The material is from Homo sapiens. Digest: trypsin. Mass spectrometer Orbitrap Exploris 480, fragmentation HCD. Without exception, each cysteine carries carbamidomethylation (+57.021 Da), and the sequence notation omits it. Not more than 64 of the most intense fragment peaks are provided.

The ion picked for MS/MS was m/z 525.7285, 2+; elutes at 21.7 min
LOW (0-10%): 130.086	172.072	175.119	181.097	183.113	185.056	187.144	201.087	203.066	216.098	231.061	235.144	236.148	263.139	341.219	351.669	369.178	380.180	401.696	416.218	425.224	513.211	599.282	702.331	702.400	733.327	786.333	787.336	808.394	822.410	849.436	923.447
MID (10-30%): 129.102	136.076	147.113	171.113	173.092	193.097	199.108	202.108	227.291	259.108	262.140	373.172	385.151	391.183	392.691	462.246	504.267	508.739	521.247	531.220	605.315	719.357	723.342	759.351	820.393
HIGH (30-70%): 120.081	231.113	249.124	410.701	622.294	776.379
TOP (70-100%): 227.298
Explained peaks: y1 = 175.119, a2 = 203.066, b2 = 231.061, y7-H2O 2+ = 401.696, y7 2+ = 410.701, y4 = 521.247, y5 = 622.294, y6 = 723.342, y7 = 820.393
Top candidate: DDPTTGAW[+31.9898]R (85%)
Formula: C43H63N13O18 | Error: +1.0 ppm | Explained intensity: 18% | Backbone bonds with an ion: 5 of 8 | Species: Homo sapiens | Observed mass: 1049.442 Da | Residues whose order the peaks leave open: G6-W8